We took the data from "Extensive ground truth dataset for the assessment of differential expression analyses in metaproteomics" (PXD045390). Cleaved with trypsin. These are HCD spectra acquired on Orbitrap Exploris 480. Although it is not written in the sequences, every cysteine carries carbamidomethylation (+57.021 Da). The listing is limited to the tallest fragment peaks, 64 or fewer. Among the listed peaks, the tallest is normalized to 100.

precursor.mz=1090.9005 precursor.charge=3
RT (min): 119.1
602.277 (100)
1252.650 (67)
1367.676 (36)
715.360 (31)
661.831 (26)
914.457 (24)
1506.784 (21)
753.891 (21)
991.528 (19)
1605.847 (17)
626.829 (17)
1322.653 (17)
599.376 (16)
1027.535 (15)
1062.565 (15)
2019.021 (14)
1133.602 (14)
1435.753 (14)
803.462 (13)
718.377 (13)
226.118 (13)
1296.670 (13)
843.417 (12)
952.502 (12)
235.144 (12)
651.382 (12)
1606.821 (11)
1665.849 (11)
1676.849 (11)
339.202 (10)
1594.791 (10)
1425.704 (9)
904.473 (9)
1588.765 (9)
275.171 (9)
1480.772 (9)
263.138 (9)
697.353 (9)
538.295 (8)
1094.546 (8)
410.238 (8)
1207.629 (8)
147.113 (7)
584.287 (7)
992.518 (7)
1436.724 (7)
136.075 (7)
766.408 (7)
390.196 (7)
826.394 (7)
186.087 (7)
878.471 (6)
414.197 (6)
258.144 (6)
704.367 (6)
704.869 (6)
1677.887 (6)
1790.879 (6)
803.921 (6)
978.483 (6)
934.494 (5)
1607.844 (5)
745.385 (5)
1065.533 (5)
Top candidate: VGTLEIHQSELDLAVANLDPQLAQLPDDQK
ID confidence: near certain, 99%
Mods: none
Monoisotopic mass: 3269.6780 Da
Explained intensity: 72%
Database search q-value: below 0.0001
Order not fixed by the main ion series: V1-T3, L4-Q8, S9-E10, P20-Q21, P26-D27
Peak assignments: 602.277: y5, 1252.650: y11, 1367.676: y12, 715.360: y6, 661.831: b12²⁺, 914.457: y8, 1506.784: b14, 753.891: b14²⁺, 1605.847: b15, 626.829: y11²⁺, 1322.653: b12, 1027.535: y9, 2019.021: b19, 1435.753: b13, 718.377: b13²⁺, 226.118: internal PQ, 843.417: y7, 952.502: b18²⁺, 651.382: internal PQLAQL, 1665.849: y15, 339.202: internal PQL, 1594.791: y14, 275.171: y2, 1480.772: y13, 697.353: y6-H2O, 538.295: internal PQLAQ, 1094.546: b10, 410.238: internal PQLA, 1207.629: b11, 147.113: y1, 390.196: y3, 826.394: y7-NH3, 186.087: internal AN, 878.471: b8, 414.197: internal ANLD, 258.144: b3, 745.385: b14-NH3²⁺